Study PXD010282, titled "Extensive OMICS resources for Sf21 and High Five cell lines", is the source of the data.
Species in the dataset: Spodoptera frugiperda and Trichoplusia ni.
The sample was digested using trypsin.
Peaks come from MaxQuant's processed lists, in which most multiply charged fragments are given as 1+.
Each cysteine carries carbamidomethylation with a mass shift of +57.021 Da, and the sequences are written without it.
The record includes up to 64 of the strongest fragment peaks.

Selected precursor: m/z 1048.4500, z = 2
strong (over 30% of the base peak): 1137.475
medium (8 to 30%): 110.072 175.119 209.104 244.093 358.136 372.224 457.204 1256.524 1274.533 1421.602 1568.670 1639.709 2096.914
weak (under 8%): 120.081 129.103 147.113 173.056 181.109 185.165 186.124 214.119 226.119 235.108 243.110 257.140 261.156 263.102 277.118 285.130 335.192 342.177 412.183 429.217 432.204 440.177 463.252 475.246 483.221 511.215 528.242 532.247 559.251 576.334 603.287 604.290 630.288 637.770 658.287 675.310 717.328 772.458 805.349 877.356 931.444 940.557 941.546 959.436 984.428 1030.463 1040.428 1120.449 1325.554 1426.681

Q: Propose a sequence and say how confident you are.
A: DGANVAFFHPYCNAGGGGER
Confidence in the match: 0.90
Not ruled out: nothing close

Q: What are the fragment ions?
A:
ion	m/z
immonium H	110.07
immonium F	120.08
b2	173.06
y1	175.12
internal NV-CO	186.12
internal NV	214.12
internal GAN	243.11
b3	244.09
internal FH-CO	257.14
internal FH	285.13
internal GANV	342.18
b4	358.14
a5	429.22
internal FFH	432.20
b5-NH3	440.18
b5	457.20
b6-NH3	511.22
b6	528.24
y6	532.25
y7	603.29
y12++	637.77
b7-NH3	658.29
b7	675.31
y8	717.33
b8-NH3	805.35
y9	877.36
a9	931.44
b9	959.44
y10	1040.43
y11-NH3	1120.45
y11	1137.48
y12-H2O	1256.52
y12	1274.53
y13	1421.60
y14	1568.67
y15	1639.71

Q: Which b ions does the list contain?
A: b2, b3, b4, b5, b6, b7 and b9.

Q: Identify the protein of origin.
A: GDP-Man:Man(3)GlcNAc(2)-PP-Dol alpha-1,2-mannosyltransferase (SFRICE_000409, A0A2H1VRD4, Spodoptera frugiperda), residues 92 to 111; the same sequence is also encoded elsewhere (other genes: 1).

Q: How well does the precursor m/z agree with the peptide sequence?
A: Since the calculated m/z is 1048.4556, the error works out to -5.3 ppm.

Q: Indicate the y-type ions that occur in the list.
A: y1, y6, y7, y8, y9, y10, y11, y12, y13, y14 and y15.